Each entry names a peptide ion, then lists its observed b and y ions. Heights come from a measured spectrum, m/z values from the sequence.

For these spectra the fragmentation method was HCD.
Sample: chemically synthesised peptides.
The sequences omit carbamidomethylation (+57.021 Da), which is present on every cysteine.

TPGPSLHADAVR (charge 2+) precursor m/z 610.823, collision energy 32
175.12 130 y1
199.11 120 b2
256.13 50 b3
274.19 10 y2
334.68 90 y6++
345.22 270 y3
353.18 10 b4
391.22 60 y7++
434.74 50 y8++
460.25 80 y4
483.26 500 y9++
511.77 879 y10++
531.29 290 y5
553.30 20 b6
560.30 999 y11++
668.35 529 y6
690.36 10 b7
781.43 140 y7
868.46 130 y8
876.42 30 b9
947.46 10 b10
965.52 210 y9
1022.54 470 y10
1046.53 20 b11
1119.59 20 y11

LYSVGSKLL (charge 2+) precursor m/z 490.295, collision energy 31
132.10 290 y1
245.19 110 y2
277.15 480 b2
364.19 190 b3
373.28 200 y3
460.31 100 y4
517.33 579 y5
616.40 190 y6
703.43 999 y7
735.40 180 b7
848.49 120 b8
866.50 250 y8

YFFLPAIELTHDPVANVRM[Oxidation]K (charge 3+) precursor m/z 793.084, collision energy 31
147.11 80 y1
294.15 60 y2
311.14 729 b2
458.21 480 b3
465.76 40 y8++
571.29 20 b4
642.33 40 y11++
663.36 20 y5
734.40 50 y6
763.39 50 y13++
819.94 40 y14++
855.45 60 y15++
903.98 999 y16++
930.52 310 y8
960.52 180 y17++
1034.06 300 y18++
1045.55 90 y9
1182.60 60 y10
1283.65 50 y11

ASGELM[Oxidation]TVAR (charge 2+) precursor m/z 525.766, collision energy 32
159.08 480 b2
175.12 230 y1
216.10 50 b3
246.16 390 y2
297.16 60 y5++
345.14 220 b4
345.22 210 y3
353.70 320 y6++
418.22 20 y7++
446.27 819 y4
446.73 70 y8++
458.22 70 b5
490.25 160 y9++
593.31 999 y5
605.26 20 b6
706.39 849 y6
835.43 160 y7
892.46 619 y8
979.49 110 y9

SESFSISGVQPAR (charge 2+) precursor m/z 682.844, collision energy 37
175.12 130 y1
217.08 410 b2
246.16 10 y2
304.11 210 b3
343.21 290 y3
451.18 20 b4
471.27 130 y4
538.21 20 b5
570.34 60 y5
627.36 390 y6
714.39 999 y7
827.47 320 y8
914.51 579 y9
1061.57 130 y10
1148.61 180 y11

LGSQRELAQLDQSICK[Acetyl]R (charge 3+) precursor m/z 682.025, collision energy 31
175.12 150 y1
258.14 90 b3
345.22 160 y2
492.27 130 b9++
505.26 709 y3
618.34 549 y4
670.35 300 b12++
671.35 130 b6
705.37 839 y5
784.43 340 b7
833.43 519 y6
855.47 709 b8
937.48 100 y15++
948.46 999 y7
965.99 260 y16++
983.53 679 b9
1061.54 290 y8
1096.61 110 b10
1211.64 340 b11

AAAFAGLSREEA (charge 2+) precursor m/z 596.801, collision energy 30
143.08 290 b2
214.12 519 b3
361.19 240 b4
416.71 20 y8++
432.22 70 b5
489.25 30 b6
490.25 50 y9++
504.24 50 y4
591.27 290 y5
602.33 20 b7
704.36 130 y6
761.38 999 y7
832.42 819 y8
845.46 30 b9
974.51 20 b10
979.48 250 y9
1050.52 130 y10

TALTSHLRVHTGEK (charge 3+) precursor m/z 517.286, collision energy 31
147.11 90 y1
173.09 300 b2
276.16 20 y2
286.18 30 b3
333.18 30 y3
434.22 60 y4
470.27 30 y8++
538.80 80 y9++
571.28 30 y5
582.32 210 y10++
611.31 10 b6
632.84 589 y11++
637.85 20 b12++
670.35 20 y6
689.38 999 y12++
702.37 30 b13++
724.90 200 y13++
939.54 20 y8

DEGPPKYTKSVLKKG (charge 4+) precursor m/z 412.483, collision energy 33
204.13 579 y2
223.16 30 y4++
245.08 430 b2
272.69 50 y5++
302.10 50 b3
316.21 170 y6++
332.23 270 y3
341.88 50 y9+++
384.58 20 y10+++
399.15 30 b4
416.93 220 y11+++
430.78 130 y8++
445.31 260 y4
449.28 480 y12+++
468.29 569 y13+++
508.76 20 b9++
511.30 40 y14+++
512.31 240 y9++
544.38 120 y5
576.36 170 y10++
624.89 999 y11++
631.41 300 y6
673.41 30 y12++
759.51 60 y7
860.56 40 y8
1023.62 100 y9

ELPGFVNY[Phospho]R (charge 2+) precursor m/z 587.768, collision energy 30
175.12 20 y1
243.13 30 b2
389.67 10 y5++
418.15 10 y2
466.70 999 y7++
532.19 110 y3
631.26 140 y4
778.33 100 y5
835.35 230 y6
932.40 200 y7

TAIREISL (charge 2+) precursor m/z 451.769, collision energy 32
132.10 579 y1
173.09 330 b2
219.13 529 y2
286.16 60 b5++
442.28 140 b4
571.32 619 b5
617.36 350 y5
684.40 470 b6
730.45 999 y6
771.44 430 b7
801.48 300 y7

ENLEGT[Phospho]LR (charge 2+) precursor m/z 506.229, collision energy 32
175.12 629 y1
244.09 999 b2
288.20 849 y2
357.18 150 b3
384.69 140 y6++
526.24 729 y4
655.28 569 y5
768.37 519 y6
882.41 70 y7